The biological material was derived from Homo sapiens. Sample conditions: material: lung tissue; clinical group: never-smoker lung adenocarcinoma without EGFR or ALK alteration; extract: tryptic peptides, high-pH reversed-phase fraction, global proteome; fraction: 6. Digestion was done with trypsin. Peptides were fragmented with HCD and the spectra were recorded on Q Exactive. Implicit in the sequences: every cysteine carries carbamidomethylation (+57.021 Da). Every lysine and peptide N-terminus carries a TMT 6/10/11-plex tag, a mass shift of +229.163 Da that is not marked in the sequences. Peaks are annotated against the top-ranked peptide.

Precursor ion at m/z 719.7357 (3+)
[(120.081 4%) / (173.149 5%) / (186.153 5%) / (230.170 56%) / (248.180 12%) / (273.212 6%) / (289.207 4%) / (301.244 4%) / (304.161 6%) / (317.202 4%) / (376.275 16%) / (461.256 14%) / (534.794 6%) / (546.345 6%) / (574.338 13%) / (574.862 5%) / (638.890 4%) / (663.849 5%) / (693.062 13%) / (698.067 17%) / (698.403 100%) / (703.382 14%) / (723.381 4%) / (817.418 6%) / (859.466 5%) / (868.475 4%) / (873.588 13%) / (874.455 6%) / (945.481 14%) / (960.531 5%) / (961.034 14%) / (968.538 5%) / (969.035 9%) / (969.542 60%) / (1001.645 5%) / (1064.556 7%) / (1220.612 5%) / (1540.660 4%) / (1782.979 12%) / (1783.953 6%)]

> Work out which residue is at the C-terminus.
Lysine (K).

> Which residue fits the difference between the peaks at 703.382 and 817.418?
Between the peaks lies a gap of 114.036, matching asparagine (N), for which the residue mass is 114.043.

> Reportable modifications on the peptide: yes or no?
Yes. Modification entry: oxidation on M12.

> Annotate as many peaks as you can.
[(120.08, "imm(F)"), (230.17, "cleaved tag"), (289.21, "a(1)"), (317.20, "b(1)"), (376.28, "y(1)"), (461.26, "b(3)"), (546.35, "a(4)"), (574.34, "b(4)"), (698.40, "prec-CH4SO 3+"), (703.38, "b(5)"), (817.42, "b(6)"), (868.48, "y(12)-H2O 2+"), (873.59, "y(4)-CH4SO"), (945.48, "b(8)"), (1001.65, "y(5)-CH4SO"), (1220.61, "b(10)")]

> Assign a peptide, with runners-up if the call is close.
SSGIENGAFQGM[Oxidation]KK
Est. probability: 99%